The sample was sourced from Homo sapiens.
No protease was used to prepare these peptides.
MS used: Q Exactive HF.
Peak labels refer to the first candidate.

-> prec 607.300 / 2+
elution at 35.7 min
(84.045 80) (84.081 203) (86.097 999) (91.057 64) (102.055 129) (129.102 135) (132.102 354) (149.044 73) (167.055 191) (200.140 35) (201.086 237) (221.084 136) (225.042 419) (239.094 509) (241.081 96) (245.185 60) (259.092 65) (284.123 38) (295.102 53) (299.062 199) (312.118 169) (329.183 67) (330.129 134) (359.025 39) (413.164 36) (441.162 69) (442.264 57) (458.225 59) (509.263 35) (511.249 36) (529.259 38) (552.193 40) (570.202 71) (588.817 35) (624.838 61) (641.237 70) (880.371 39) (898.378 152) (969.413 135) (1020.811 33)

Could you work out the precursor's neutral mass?
A neutral mass of 1212.585 Da follows from (m/z − 1.00728) × 2.

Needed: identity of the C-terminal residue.
It is leucine or isoleucine (L/I).

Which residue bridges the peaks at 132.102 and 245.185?
The spacing comes out at 113.083. That corresponds to leucine or isoleucine (L/I), residue mass 113.084.

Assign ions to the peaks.
132.102 y1, 245.185 y2, 241.081 b2, 312.118 b3, 441.162 b4, 570.202 b5, 641.237 b6, 898.378 b8, 969.413 b9, 552.193 b5-H2O, 880.371 b8-H2O, 84.045 a1, 284.123 a3, 413.164 a4, 200.140 internal-AK, 201.086 internal-EA, 259.092 internal-EE, 329.183 internal-EAK, 330.129 internal-EAE, 442.264 internal-KEAL, 458.225 internal-EEAK, 84.081 imm K-NH3, 86.097 imm L/I, 102.055 imm E

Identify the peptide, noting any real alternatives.
[-17.0265]-QEAEEAKEALL [99%]

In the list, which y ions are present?
y1 and y2.

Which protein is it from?
Moesin (MSN, P26038), residues 394 to 404.

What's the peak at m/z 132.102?
Peak at m/z 132.102, assigned y1: the last residue (L), charge 1+.